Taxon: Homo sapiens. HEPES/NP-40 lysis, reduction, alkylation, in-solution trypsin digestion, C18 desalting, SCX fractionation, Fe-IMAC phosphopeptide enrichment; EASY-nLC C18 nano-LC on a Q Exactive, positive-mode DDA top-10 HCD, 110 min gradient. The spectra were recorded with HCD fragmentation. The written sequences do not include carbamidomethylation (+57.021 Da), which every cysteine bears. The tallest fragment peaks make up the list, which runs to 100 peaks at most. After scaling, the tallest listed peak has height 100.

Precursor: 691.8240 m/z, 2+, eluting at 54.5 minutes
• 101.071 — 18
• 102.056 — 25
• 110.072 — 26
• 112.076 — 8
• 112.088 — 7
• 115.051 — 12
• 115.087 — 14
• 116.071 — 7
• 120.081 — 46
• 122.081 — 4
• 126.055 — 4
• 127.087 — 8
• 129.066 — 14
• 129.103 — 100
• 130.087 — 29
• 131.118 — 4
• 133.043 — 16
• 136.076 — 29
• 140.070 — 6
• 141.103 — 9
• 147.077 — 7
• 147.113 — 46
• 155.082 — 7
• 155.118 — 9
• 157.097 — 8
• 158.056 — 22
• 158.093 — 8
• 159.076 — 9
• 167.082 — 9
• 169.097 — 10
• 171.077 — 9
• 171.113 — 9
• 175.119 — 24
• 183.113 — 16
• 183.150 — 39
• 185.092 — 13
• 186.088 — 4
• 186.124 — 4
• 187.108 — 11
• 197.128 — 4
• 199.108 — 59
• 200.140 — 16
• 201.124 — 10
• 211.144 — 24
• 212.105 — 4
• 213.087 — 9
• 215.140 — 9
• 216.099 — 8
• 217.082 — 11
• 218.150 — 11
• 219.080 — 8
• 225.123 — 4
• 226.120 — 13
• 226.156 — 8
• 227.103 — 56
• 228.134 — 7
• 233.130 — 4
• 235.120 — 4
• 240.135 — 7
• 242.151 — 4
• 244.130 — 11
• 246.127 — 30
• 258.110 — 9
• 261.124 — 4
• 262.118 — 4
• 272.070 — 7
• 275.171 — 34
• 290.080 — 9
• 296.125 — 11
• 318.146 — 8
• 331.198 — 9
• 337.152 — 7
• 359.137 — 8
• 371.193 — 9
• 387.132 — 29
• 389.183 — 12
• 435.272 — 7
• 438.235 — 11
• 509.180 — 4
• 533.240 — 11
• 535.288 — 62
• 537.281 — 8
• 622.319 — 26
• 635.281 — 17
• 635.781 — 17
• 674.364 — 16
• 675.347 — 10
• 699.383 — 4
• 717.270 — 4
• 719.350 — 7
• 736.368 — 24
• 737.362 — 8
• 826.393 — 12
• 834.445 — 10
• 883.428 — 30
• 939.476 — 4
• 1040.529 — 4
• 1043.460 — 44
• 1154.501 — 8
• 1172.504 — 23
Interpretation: LPECFNSPYGAK (confidence 99%)
PTMs: only the fixed ones
Elemental formula: C62H91N15O19S
Calculated monoisotopic mass: 1381.6336 Da
Precursor mass error: -0.1 ppm
Bonds covered: 11 of 11
Protein match: Omega-amidase NIT2 (NIT2, Q9NQR4)
Protein's organism: Homo sapiens
Neutral mass: 1381.633 Da
Fragment annotation: 147.113 -> y1, 218.150 -> y2, 275.171 -> y3, 438.235 -> y4, 535.288 -> y5, 622.319 -> y6, 736.368 -> y7, 883.428 -> y8, 1043.460 -> y9, 1172.504 -> y10, 635.281 -> y11 2+, 211.144 -> b2, 129.103 -> y1-H2O, 130.087 -> y1-NH3, 200.140 -> y2-H2O, 201.124 -> y2-NH3, 1154.501 -> y10-H2O, 183.150 -> a2, 318.146 -> int. PYG, 387.132 -> int. PEC, 389.183 -> int. PYGA, 509.180 -> int. CFNS, 102.056 -> immonium E, 120.081 -> immonium F, 133.043 -> immonium C(cam), 136.076 -> immonium Y, 635.781 -> y11 2+ isotope